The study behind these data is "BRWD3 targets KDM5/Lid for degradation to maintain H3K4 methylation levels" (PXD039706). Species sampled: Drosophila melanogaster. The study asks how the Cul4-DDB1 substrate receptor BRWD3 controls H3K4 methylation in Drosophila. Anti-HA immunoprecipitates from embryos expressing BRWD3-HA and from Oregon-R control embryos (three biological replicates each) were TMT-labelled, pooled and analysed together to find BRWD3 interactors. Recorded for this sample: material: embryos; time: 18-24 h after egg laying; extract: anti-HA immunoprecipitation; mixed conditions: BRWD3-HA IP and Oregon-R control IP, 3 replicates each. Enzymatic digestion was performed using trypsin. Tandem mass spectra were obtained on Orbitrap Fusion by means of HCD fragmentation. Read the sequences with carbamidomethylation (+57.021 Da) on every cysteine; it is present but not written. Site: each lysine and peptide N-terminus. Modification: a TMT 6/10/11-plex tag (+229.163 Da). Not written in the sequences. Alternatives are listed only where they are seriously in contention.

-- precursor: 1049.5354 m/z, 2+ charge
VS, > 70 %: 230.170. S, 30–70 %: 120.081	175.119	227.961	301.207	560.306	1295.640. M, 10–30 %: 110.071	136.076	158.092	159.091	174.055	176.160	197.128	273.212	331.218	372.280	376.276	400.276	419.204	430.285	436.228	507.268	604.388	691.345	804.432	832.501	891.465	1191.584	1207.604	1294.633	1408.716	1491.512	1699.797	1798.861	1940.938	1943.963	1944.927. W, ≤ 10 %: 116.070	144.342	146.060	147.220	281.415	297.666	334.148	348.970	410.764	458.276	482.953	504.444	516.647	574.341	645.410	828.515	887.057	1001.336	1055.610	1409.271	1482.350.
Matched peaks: y1 175.119, y3 436.228, y4 507.268, y12 1294.633, b1 301.207, b2 400.276, b3 560.306, b4 691.345, b5 804.432, b6 891.465, b9 1207.604, y1-NH3 158.092, y3-NH3 419.204, a1 273.212, a2 372.280, immonium W 159.091, cleaved tag 230.170
Sequence: AVCMLSNTTAIAEAW(+3.99)AR - 0.90
Molecular formula: C86[13C]4H149N24[15N]O28S2; Mass error: +0.6 ppm; Matched intensity: 46%; Backbone bonds with an ion: 10 of 16; Stretches of unproven order: N7-T9, A10-E13, W15-A16